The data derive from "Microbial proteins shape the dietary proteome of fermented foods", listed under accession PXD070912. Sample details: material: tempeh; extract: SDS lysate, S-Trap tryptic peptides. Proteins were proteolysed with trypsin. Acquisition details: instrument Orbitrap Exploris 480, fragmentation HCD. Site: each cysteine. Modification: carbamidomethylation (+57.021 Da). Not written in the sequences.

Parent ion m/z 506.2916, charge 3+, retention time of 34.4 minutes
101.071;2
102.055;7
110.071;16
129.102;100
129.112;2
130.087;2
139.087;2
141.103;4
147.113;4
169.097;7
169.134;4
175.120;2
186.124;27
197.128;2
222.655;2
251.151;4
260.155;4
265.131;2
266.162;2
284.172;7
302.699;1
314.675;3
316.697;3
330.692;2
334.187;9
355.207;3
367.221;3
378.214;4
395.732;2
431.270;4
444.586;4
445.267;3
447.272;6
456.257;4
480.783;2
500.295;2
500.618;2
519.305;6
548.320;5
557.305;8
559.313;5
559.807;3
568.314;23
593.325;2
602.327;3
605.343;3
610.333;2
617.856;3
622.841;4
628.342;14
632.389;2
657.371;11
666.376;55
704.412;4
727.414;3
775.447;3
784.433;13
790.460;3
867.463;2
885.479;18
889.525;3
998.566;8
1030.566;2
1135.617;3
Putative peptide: GKPVHLTGVATTAHK
How sure: confident, 99%
Not ruled out: none in contention
Modified residues: none
Chemical formula: C67H113N21O19
Monoisotopic mass: 1515.8522 Da
Precursor error: +0.5 ppm
Explained intensity: 89%
Bonds covered: 13 of 14
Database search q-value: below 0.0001
Neutral mass: 1515.853 Da
Residues whose order the peaks leave open: G1-K2
Assignments: 129.102 y1-H2O | 666.376 y13(2+) | 186.124 b2 | 568.314 y11(2+) | 885.479 y9 | 110.071 imm(H) | 628.342 y6 | 784.433 y8 | 657.371 y13-H2O(2+) | 334.187 PVH internal | 557.305 y5 | 998.566 y10 | 169.097 b2-NH3 | 284.172 y2 | 519.305 b5 | 447.272 PVHL internal | 559.313 y11-H2O(2+) | 548.320 PVHLT internal | 444.586 y13(3+) | 147.113 y1 | 456.257 y4 | 260.155 b5(2+) | 251.151 b5-H2O(2+) | 169.134 PV-CO internal | 445.267 b9(2+) | 314.675 y6(2+) | 559.807 y11-NH3(2+) | 367.221 b7(2+) | 605.343 PVHLTG internal | 355.207 y3 | 790.460 b8 | 316.697 b6(2+) | 617.856 y12(2+) | 1135.617 y11 | 889.525 b9 | 727.414 y7 | 395.732 b8(2+) | 867.463 y9-H2O | 266.162 y2-H2O | 610.333 y6-H2O | 480.783 b10(2+) | 130.087 y1-NH3 | 197.128 PV internal | 500.618 precursor-NH3(3+) | 632.389 b6